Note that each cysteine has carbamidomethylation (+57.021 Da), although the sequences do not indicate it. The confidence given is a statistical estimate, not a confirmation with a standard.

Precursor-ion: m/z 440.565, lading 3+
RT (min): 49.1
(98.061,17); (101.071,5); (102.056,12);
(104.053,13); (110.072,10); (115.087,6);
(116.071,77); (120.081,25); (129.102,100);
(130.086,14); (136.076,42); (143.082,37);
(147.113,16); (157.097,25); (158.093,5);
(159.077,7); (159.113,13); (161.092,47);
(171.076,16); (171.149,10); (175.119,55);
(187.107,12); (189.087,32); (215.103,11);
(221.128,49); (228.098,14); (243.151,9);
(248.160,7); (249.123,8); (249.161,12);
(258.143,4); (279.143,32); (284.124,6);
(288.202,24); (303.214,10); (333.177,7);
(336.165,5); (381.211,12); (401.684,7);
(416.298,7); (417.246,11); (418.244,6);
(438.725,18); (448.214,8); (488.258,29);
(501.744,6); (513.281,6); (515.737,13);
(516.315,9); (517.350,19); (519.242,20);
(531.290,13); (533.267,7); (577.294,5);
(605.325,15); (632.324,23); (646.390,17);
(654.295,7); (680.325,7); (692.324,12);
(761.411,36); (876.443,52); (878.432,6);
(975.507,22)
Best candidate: STGVVDDETIKR
Chance of being right: 99%
PTMs: none
Chemical formula: C54H94N16O22
Calculated monoisotopic mass: 1318.6729 Da
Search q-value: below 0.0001
Protein match: Peptidase metallopeptidase domain-containing protein (LOC100802398, I1N5Y2)
Location: 95-106
Species: Glycine max
Observed mass: 1318.673 Da
Residues the ladder does not order: S1-T2, G3-V4
Peaks accounted for: 102.06 (Imm-E); 158.09 (y1-NH3); 161.09 (a2); 171.08 (b2-H2O); 175.12 (y1); 189.09 (b2); 228.10 (b3-H2O); 258.14 (internal TGV); 303.21 (y2); 381.21 (y6²⁺); 416.30 (y3); 438.73 (y7²⁺); 488.26 (y8²⁺); 517.35 (y4); 646.39 (y5); 761.41 (y6); 876.44 (y7); 975.51 (y8)

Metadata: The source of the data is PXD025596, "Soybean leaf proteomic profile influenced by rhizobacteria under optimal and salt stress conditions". Sample from Glycine max. Leaf protein extracted with a plant total protein kit after methanol/acetone washes, tryptic digestion, shotgun LC-MS/MS on Orbitrap, Mascot search against soybean RefSeq. The digestion used trypsin. What were the spectra measured on? Q Exactive HF.